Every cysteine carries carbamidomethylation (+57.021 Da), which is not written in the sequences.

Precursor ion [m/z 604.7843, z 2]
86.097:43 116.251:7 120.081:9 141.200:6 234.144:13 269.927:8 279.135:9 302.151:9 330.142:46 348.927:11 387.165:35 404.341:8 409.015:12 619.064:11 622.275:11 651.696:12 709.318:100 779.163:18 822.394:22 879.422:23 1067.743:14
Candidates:
1. [Gln->pyro-Glu]-QFAGLSDCLSK, 99%
Modified residues: cyclisation to pyroglutamate on the N-terminus
Formula: C52H81N13O18S
Mass error: -0.2 ppm
Matched intensity: 73%
Backbone bonds with an ion: 5 of 10
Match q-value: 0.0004
Measured neutral mass: 1207.554 Da
Residues the ladder does not order: Q1-A3, D7-L9, S10-K11
Peak labels: 86.097 = L/I immonium | 120.081 = F immonium | 234.144 = y(2)+ | 302.151 = a(3)+ | 330.142 = b(3)+ | 387.165 = b(4)+ | 622.275 = y(5)+ | 709.318 = y(6)+ | 822.394 = y(7)+ | 879.422 = y(8)+

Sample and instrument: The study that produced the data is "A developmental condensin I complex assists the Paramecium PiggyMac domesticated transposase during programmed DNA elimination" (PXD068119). organism=Paramecium tetraurelia. The study asks how the Paramecium PiggyMac (Pgm) domesticated transposase and its PgmL partners are targeted during programmed DNA elimination. Proximity labelling proteomes of Pgm and PgmL4a revealed condensin I subunits, and immunoprecipitations of a developmental condensin tested its physical links to the cleavage machinery. The digestion used trypsin. Data were collected on timsTOF Pro 2.